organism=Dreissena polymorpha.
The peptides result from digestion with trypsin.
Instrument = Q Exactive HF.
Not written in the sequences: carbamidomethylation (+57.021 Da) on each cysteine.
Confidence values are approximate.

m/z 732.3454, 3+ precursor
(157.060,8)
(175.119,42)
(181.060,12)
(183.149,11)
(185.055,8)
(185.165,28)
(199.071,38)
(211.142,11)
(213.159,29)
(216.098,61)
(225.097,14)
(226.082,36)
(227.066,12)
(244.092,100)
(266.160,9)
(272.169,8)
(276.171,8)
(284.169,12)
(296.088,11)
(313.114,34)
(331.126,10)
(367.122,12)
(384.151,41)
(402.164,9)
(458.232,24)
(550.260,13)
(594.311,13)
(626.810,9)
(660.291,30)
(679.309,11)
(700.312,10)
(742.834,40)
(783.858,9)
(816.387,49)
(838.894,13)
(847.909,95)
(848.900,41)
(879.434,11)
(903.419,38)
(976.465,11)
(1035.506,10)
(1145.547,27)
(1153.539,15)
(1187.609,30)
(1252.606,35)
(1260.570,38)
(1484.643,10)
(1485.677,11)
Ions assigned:
* 284.169 = y2
* 458.232 = y4
* 660.291 = y6
* 816.387 = y8
* 903.419 = y9
* 1145.547 = y11
* 1260.570 = y12
* 1484.643 = y14
* 742.834 = y14(2+)
* 847.909 = y16(2+)
* 976.465 = y19(2+)
* 244.092 = b2
* 331.126 = b3
* 402.164 = b4
* 266.160 = y2-H2O
* 838.894 = y16-H2O(2+)
* 226.082 = b2-H2O
* 227.066 = b2-NH3
* 313.114 = b3-H2O
* 384.151 = b4-H2O
* 216.098 = a2
* 183.149 = int. PI-CO
* 211.142 = int. PI
* 225.097 = int. SH
* 550.260 = int. PISHD
* 679.309 = int. PISHDE
First choice: NESAVPISHDELSGVSDSSHK - 99%
Calculated monoisotopic mass: 2194.0138 Da; Precursor mass error: +0.3 ppm; Intensity explained: 66%; Backbone bonds with an ion: 12 of 20; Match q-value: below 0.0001; Protein's organism: Dreissena polymorpha; Stretches of unproven order: N1-E2, P6-I7, S8-H9, E11-L12, G14-V15, S16-D17, H20-K21